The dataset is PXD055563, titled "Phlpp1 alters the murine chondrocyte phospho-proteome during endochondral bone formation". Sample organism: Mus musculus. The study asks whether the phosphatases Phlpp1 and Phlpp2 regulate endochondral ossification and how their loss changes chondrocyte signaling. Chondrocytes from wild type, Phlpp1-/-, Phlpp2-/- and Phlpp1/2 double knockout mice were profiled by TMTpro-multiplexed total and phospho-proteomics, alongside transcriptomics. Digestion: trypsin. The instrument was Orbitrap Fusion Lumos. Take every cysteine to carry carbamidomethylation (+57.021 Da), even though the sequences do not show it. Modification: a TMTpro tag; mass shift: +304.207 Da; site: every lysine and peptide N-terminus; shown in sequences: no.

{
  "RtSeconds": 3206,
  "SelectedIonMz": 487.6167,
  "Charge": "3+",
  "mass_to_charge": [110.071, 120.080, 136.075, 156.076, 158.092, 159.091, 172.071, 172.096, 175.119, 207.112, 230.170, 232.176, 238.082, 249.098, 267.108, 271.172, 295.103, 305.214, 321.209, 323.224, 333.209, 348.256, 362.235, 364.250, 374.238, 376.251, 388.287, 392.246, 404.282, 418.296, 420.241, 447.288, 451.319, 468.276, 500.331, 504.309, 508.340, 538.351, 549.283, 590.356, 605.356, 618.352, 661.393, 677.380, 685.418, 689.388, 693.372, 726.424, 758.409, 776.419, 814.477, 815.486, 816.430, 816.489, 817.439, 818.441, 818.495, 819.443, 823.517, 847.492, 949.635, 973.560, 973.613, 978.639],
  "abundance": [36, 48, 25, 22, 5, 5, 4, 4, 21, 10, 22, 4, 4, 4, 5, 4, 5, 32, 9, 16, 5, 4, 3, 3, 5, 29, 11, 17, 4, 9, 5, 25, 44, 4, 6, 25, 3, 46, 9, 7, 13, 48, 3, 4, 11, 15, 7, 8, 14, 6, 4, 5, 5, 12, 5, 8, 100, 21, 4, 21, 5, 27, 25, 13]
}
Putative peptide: AAGNASFSK, confident
PTMs: only the fixed ones
Elemental formula: C52[13C]14H107N13[15N]4O19
Calculated monoisotopic mass: 1459.8280 Da
Precursor error: +0.2 ppm
Backbone bonds with an ion: 8 of 8
Protein: Histone deacetylase complex subunit SAP30 (Sap30, O88574)
Taxon: Mus musculus
Measured neutral mass: 1459.828 Da
Order taken from the database: none
Labelled peaks:
451.32: y1
538.35: y2
685.42: y3
376.25: b1
447.29: b2
504.31: b3
618.35: b4
689.39: b5
776.42: b6
758.41: b6-H2O
348.26: a1
590.36: a4
661.39: a5
120.08: immonium F
305.21: whole tag